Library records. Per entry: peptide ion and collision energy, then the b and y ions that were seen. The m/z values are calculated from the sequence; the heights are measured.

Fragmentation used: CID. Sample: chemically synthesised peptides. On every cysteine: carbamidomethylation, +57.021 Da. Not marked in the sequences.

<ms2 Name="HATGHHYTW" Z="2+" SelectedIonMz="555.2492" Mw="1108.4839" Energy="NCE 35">
<mz_values>205.097 209.103 303.637 306.145 310.151 321.149 367.172 402.680 451.201 453.204 469.208 486.720 504.231 606.267 641.290 743.326 800.347 804.354 901.395 905.401 972.432</mz_values>
<intensity_values>120 320 20 460 50 180 50 470 60 999 170 170 300 160 400 50 70 529 380 60 120</intensity_values>
<ion>"y1" "b2" "y4^2" "y2" "b3" "b6^2" "b4" "b7^2" "y7^2" "b8^2" "y3" "y8^2" "b5" "y4" "b6" "y5" "y6" "b7" "y7" "b8" "y8"</ion>
</ms2>

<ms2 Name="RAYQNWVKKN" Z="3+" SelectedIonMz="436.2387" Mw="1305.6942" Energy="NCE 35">
<mz_values>133.061 195.129 228.146 244.663 260.137 261.156 317.159 337.703 389.251 391.209 394.724 410.198 458.754 459.733 488.319 519.267 523.780 540.285 575.804 587.828 633.310 674.398 788.441 819.390 918.458 1046.553</mz_values>
<intensity_values>76 38 152 89 89 126 114 139 417 468 379 544 329 63 759 999 101 89 89 443 822 240 63 152 139 63</intensity_values>
<ion>"y1" "y3^2" "b2" "y4^2" "b4^2" "y2" "b5^2" "y5^2" "y3" "b3" "y6^2" "b6^2" "y7^2" "b7^2" "y4" "b4" "b8^2" "y8^2" "y9^2" "b9^2" "b5" "y5" "y6" "b6" "b7" "b8"</ion>
</ms2>

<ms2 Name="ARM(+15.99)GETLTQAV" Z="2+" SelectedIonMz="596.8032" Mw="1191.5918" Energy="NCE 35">
<mz_values>189.123 317.182 418.230 432.202 438.716 502.745 531.314 538.264 561.245 632.361 662.293 775.377 876.424 965.461 1004.483 1075.520</mz_values>
<intensity_values>20 30 60 20 50 190 20 999 60 30 30 170 90 40 90 20</intensity_values>
<ion>"y2" "y3" "y4" "b4" "b8^2" "b9^2" "y5" "b10^2" "b5" "y6" "b6" "b7" "b8" "y9" "b9" "b10"</ion>
</ms2>

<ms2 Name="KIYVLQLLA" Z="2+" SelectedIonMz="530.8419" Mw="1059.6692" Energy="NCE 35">
<mz_values>203.139 242.186 316.223 373.234 405.250 429.776 444.282 486.318 504.318 557.366 617.402 656.434 745.461 819.497 858.545 971.629</mz_values>
<intensity_values>60 30 50 20 30 480 130 999 160 80 210 20 150 20 440 20</intensity_values>
<ion>"y2" "b2" "y3" "b6^2" "b3" "b7^2" "y4" "b8^2" "b4" "y5" "b5" "y6" "b6" "y7" "b7" "b8"</ion>
</ms2>